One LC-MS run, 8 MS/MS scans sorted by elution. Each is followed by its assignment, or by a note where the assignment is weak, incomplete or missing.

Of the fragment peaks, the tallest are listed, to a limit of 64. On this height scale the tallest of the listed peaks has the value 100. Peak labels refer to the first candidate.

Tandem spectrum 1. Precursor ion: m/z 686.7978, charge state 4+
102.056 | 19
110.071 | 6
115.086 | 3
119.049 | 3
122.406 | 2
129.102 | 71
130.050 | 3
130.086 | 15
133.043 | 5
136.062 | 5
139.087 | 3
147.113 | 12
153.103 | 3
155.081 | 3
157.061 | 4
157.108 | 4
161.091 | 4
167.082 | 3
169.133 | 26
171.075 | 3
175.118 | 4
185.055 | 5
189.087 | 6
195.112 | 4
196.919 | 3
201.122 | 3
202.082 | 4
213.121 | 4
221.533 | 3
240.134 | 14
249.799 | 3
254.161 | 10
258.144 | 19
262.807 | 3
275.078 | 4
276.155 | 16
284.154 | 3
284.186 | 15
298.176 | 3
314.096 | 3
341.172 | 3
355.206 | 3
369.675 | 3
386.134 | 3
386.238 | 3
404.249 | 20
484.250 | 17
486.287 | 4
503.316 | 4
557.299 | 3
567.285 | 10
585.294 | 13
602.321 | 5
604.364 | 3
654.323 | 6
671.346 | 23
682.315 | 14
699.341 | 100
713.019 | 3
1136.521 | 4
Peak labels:
- y1 +K, 147.113
- y2 +E, 276.155
- y3 +K, 404.249
- y4 +V, 503.316
- y5 +T, 604.364
- y9, 1136.521
- b2 +RP, 254.161
- b3 +T, 355.206
- b4 +E, 484.250
- b5 +T, 585.294
- b6 +N, 699.341
- y1-H2O, 129.102
- y1-NH3, 130.086
- y2-H2O, 258.144
- y3-H2O, 386.238
- y4-NH3, 486.287
- b5-H2O, 567.285
- b6-NH3, 682.315
- b6-H2O^2, 341.172
- a5, 557.299
- a6, 671.346
- int(VT), 201.122
- int(NS), 202.082
- int(C[Carbamidomethyl]N), 275.078
- int(PVT), 298.176
- immonium E, 102.056
- immonium C(cam), 133.043
Best hit: RPTETNPVTS[Phospho]NSDEEC[Carbamidomethyl]NETVKEK
Confidence: 35%
Alternatives: RPTETNPVTSNS[Phospho]DEEC[Carbamidomethyl]NETVKEK (35%); RPTETNPVT[Phospho]SNSDEEC[Carbamidomethyl]NETVKEK (25%)
Same sequence; the site is what is uncertain.

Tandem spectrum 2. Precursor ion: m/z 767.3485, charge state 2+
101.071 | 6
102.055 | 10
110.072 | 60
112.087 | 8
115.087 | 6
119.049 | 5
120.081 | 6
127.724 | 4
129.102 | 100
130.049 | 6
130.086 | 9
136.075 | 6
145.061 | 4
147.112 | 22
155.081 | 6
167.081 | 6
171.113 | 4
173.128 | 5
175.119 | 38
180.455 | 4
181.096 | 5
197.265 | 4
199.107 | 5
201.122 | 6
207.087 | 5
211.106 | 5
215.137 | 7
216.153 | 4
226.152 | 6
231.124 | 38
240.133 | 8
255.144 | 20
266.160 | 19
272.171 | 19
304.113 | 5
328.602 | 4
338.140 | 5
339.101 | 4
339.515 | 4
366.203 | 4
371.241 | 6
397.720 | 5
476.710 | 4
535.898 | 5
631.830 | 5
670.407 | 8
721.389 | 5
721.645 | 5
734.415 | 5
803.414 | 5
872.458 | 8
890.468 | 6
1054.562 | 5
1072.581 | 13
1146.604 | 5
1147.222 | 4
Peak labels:
- y1 +R, 175.119
- y2 +P, 272.171
- y3 +V, 371.241
- y6 +VTY, 734.415
- b2 +KH, 266.160
- y2-NH3, 255.144
- y8-H3PO4, 890.468
- immonium H, 110.072
- immonium R-NH3, 112.087
- immonium Y, 136.075
Best hit: KHS[Phospho]LSS[Phospho]VTYVPR
Confidence: 50%
Alternatives: KHS[Phospho]LS[Phospho]SVTYVPR (40%)
Same sequence; the site is what is uncertain.

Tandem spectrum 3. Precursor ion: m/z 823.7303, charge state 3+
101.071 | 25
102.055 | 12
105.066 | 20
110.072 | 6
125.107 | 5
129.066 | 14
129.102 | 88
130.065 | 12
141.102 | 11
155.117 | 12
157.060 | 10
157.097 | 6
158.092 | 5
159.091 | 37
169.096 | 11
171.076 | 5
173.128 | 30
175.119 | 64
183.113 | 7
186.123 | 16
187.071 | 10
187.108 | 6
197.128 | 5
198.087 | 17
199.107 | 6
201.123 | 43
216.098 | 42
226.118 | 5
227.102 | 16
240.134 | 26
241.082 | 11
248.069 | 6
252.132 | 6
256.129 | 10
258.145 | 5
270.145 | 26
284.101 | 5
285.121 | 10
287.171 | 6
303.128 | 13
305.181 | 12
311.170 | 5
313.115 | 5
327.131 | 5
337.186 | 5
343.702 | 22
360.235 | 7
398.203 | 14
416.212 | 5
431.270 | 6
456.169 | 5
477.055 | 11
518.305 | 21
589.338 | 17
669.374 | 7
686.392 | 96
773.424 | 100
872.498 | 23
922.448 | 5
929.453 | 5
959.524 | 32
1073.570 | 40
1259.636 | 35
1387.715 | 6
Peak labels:
- y1 +R, 175.119
- y3 +GK, 360.235
- y4 +A, 431.270
- y5 +S, 518.305
- y6 +A, 589.338
- y7 +P, 686.392
- y7^2, 343.702
- y8 +S, 773.424
- y9 +V, 872.498
- y10 +S, 959.524
- y11 +N, 1073.570
- y12 +W, 1259.636
- b2 +LS, 201.123
- b4 +SQ, 416.212
- y1-NH3, 158.092
- y7-NH3, 669.374
- b2-H2O, 183.113
- b3-H2O, 270.145
- b4-H2O, 398.203
- a2, 173.128
- int(AG), 129.066
- int(PA-CO), 141.102
- int(PA), 169.096
- int(GK), 186.123
- int(GE), 187.071
- int(SV), 187.108
- int(SQ-H2O), 198.087
- int(SQ), 216.098
- int(EK-H2O), 240.134
- int(SPA), 256.129
- int(EK), 258.145
- int(SSQ-H2O), 285.121
- int(SSQ), 303.128
- immonium Q, 101.071
- immonium E, 102.055
- immonium W, 159.091
Best hit: LSSQIS[Phospho]AGEEKWNSVSPASAGKR
Confidence: 90%
Alternatives: LSS[Phospho]QISAGEEKWNSVSPASAGKR (5%)
Same sequence; the site is what is uncertain.
Calculated monoisotopic mass: 2468.1697 Da

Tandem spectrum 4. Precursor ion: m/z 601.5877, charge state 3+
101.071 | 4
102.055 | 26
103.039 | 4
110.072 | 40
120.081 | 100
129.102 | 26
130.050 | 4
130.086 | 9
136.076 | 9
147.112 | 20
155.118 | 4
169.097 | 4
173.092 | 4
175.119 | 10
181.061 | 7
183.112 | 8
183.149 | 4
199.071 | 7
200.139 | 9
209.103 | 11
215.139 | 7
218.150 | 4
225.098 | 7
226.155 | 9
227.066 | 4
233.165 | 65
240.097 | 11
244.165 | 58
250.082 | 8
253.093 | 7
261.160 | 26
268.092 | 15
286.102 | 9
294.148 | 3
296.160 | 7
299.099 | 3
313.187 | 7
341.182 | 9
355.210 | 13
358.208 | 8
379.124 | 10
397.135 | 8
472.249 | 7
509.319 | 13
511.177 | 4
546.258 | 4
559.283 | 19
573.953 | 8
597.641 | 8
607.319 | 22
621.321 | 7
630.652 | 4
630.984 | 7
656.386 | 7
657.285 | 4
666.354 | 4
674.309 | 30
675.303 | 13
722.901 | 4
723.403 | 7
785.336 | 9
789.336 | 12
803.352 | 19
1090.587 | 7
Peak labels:
- y1 +K, 147.112
- y2 +P, 244.165
- y3 +N, 358.208
- y4 +N, 472.249
- y5 +S, 559.283
- y6 +D, 674.309
- y7 +E, 803.352
- b2 +LF, 261.160
- y1-H2O, 129.102
- y1-NH3, 130.086
- y2-H2O, 226.155
- y3-NH3, 341.182
- y6-NH3, 657.285
- y7-H2O, 785.336
- b5-H3PO4, 546.258
- b6-H3PO4, 675.303
- b7-H3PO4, 789.336
- a2, 233.165
- immonium E, 102.055
- immonium F, 120.081
Best hit: LFESS[Phospho]ENIEDSNNPK
Confidence: 50%
Alternatives: LFES[Phospho]SENIEDSNNPK (45%)
Same sequence; the site is what is uncertain.

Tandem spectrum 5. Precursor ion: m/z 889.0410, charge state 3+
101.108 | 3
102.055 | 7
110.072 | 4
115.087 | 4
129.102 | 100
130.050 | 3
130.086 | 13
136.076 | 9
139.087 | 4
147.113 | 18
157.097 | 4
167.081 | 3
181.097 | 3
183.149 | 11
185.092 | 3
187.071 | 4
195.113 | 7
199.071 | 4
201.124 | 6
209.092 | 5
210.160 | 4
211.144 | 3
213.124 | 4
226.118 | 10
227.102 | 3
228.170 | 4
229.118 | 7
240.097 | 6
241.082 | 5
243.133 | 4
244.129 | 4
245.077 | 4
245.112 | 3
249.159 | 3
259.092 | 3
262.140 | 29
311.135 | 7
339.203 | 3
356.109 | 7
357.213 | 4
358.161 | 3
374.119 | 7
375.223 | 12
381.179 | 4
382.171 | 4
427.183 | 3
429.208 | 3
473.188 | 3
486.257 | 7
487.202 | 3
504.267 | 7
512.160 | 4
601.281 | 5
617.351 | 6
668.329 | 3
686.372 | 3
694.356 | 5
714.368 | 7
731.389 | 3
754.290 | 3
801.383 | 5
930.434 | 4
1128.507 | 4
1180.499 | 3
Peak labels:
- y1 +K, 147.113
- y2 +D, 262.140
- y3 +I, 375.223
- y4 +E, 504.267
- y5 +L, 617.351
- b2 +KV, 228.170
- b3 +E, 357.213
- b4 +E, 486.257
- b5 +D, 601.281
- b6 +L, 714.368
- y1-H2O, 129.102
- y1-NH3, 130.086
- y2-H2O, 244.129
- y2-NH3, 245.112
- y8-H3PO4, 930.434
- b2-H2O, 210.160
- b2-NH3, 211.144
- b3-H2O, 339.203
- a1, 101.108
- a6, 686.372
- int(EED-H2O), 356.109
- int(VEE), 358.161
- int(EED), 374.119
- int(VEED), 473.188
- int(EEDL), 487.202
- immonium E, 102.055
Best hit: KVEEDLKADEPS[Phospho]SEES[Phospho]DLEIDK
Confidence: 45%
Alternatives: KVEEDLKADEPSS[Phospho]EES[Phospho]DLEIDK (40%); KVEEDLKADEPS[Phospho]S[Phospho]EESDLEIDK (15%)
Same sequence; the site is what is uncertain.

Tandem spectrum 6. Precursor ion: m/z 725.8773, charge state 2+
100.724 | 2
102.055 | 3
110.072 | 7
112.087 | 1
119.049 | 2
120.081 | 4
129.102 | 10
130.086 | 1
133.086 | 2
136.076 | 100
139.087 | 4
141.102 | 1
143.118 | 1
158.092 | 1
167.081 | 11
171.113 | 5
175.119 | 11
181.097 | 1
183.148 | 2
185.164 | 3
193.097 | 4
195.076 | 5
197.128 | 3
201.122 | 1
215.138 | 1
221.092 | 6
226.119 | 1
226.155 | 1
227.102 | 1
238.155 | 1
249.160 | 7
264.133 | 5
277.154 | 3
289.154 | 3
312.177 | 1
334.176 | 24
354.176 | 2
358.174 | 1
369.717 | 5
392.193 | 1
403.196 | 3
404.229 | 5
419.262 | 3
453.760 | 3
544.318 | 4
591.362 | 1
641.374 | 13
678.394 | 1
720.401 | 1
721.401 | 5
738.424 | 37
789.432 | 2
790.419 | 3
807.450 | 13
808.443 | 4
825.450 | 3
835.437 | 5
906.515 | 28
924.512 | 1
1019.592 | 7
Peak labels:
- y1 +R, 175.119
- y4 +QQI, 544.318
- y5 +P, 641.374
- y6 +P, 738.424
- y6^2, 369.717
- b2 +LG, 171.113
- b3 +Y, 334.176
- y1-NH3, 158.092
- y6-NH3, 721.401
- y7-H3PO4, 807.450
- y7-H3PO4^2, 404.229
- y8-H3PO4, 906.515
- y8-H3PO4^2, 453.760
- y9-H3PO4, 1019.592
- a2, 143.118
- int(GY-CO), 193.097
- int(GY), 221.092
- int(PQ), 226.119
- int(YL-CO), 249.160
- int(YL), 277.154
- int(PQQ), 354.176
- immonium R-NH3, 112.087
- immonium Y, 136.076
Best hit: LGYLVS[Phospho]PPQQIR
Confidence: 99%
Alternatives: none
Calculated monoisotopic mass: 1449.7381 Da

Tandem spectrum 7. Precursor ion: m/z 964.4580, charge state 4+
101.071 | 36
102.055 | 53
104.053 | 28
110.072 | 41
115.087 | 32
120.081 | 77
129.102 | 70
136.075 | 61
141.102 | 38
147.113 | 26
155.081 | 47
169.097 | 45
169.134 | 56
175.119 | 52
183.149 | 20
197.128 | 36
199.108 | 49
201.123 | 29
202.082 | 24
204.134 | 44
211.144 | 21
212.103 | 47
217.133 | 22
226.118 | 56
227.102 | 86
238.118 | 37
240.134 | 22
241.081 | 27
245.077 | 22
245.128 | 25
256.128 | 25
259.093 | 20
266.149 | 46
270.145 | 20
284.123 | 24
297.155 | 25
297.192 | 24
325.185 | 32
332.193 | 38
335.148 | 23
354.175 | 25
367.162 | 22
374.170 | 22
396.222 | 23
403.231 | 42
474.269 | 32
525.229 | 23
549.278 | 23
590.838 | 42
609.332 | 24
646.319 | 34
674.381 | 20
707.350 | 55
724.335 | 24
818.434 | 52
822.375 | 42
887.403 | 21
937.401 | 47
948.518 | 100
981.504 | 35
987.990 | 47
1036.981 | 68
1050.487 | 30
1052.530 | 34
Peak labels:
- y1 +K, 147.113
- y2 +G, 204.134
- y3 +Q, 332.193
- y4 +A, 403.231
- y5 +A, 474.269
- y7 +SL, 674.381
- y9 +GS, 818.434
- y10 +Y, 981.504
- y11 +A, 1052.530
- b2 +AP, 169.097
- b3 +G, 226.118
- b5 +GL, 396.222
- b7 +SY, 646.319
- b18^2, 887.403
- b21^2 +LAD, 1036.981
- y1-H2O, 129.102
- b21-H3PO4^2, 987.990
- a2, 141.102
- int(PGG), 212.103
- int(PAA), 240.134
- int(ADP), 284.123
- int(PGGL), 325.185
- immonium Q, 101.071
- immonium M, 104.053
- immonium H, 110.072
- immonium F, 120.081
- immonium Y, 136.075
Best hit: APGGLSYPAAS[Phospho]PTPHAAFLADPVSNMAMAYGSSLAAQGK
Confidence: 70%
Alternatives: APGGLSYPAASPT[Phospho]PHAAFLADPVSNMAMAYGSSLAAQGK (15%)
Same sequence; the site is what is uncertain.

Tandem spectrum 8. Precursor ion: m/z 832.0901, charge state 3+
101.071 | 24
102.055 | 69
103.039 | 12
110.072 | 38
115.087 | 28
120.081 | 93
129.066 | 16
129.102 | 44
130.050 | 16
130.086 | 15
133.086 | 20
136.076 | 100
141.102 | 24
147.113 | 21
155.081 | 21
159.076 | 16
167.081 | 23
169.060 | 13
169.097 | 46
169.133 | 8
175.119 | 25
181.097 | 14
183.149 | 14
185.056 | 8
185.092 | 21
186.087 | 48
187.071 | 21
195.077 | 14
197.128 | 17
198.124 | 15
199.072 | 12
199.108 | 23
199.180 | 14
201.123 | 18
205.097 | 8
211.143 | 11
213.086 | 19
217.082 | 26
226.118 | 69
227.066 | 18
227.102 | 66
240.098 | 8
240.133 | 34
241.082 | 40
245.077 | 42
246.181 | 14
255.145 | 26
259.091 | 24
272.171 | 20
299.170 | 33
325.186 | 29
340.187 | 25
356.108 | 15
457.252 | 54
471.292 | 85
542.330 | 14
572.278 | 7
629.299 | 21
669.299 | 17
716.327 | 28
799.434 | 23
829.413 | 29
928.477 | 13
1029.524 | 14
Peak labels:
- y1 +K, 147.113
- y2 +V, 246.181
- y4 +PQ, 471.292
- y5 +A, 542.330
- y8 +GEA, 799.434
- b2 +GQ, 186.087
- b3 +L, 299.170
- y1-H2O, 129.102
- y1-NH3, 130.086
- b2-NH3, 169.060
- int(APA), 240.133
- int(PQV), 325.186
- immonium Q, 101.071
- immonium E, 102.055
- immonium F, 120.081
Best hit: GQLISS[Phospho]PTFNAPAALFGEAAPQVK
Confidence: 60%
Alternatives: GQLIS[Phospho]SPTFNAPAALFGEAAPQVK (25%); GQLISSPT[Phospho]FNAPAALFGEAAPQVK (5%)
Same sequence; the site is what is uncertain.

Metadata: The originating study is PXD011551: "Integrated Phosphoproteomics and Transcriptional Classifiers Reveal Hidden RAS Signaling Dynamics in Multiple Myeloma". Organism: Homo sapiens. Experimental condition: health: multiple myeloma; strain: MM.1S; extract: phosphopeptide enrichment (Fe3+-IMAC). Proteins were cut into peptides with trypsin. Mass spectrometer Q Exactive Plus, fragmentation HCD.